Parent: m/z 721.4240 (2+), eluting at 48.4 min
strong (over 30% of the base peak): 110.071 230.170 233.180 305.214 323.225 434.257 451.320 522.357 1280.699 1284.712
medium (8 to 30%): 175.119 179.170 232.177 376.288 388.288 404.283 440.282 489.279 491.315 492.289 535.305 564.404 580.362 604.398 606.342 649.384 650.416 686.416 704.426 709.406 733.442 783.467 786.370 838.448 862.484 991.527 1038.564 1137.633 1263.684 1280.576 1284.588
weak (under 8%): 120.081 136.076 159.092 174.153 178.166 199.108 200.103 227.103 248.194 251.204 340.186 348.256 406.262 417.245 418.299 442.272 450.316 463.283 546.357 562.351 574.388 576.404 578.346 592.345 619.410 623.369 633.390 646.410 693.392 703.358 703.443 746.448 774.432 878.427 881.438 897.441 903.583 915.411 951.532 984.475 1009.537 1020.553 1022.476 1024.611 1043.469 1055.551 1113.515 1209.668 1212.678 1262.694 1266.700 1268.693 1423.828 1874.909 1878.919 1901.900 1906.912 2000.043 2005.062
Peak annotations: 451.320 y1+, 580.362 y2+, 709.406 y3+, 838.448 y4+, 951.532 y5+, 1038.564 y6+, 404.283 b1+, 491.315 b2+, 604.398 b3+, 733.442 b4+, 862.484 b5+, 991.527 b6+, 562.351 y2-H2O+, 1020.553 y6-H2O+, 376.288 a1+, 576.404 a3+, 305.214 tag ion
Plausible peptides:
* (+304.21)-VSLEEEK(+304.21), probability 99%
Calculated monoisotopic mass: 1440.8321 Da | Precursor error: +0.9 ppm | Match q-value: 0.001 | Taxon: Rattus norvegicus | Observed mass: 1440.833 Da | Stretches of unproven order: none

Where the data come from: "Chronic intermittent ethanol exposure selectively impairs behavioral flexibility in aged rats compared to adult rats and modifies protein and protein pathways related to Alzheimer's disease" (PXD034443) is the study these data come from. organism=Rattus norvegicus. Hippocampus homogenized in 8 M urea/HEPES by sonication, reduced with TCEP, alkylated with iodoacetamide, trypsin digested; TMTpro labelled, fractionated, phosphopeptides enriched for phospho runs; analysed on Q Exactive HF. The peptides come from proteins digested with trypsin. Analysis was carried out on Q Exactive HF.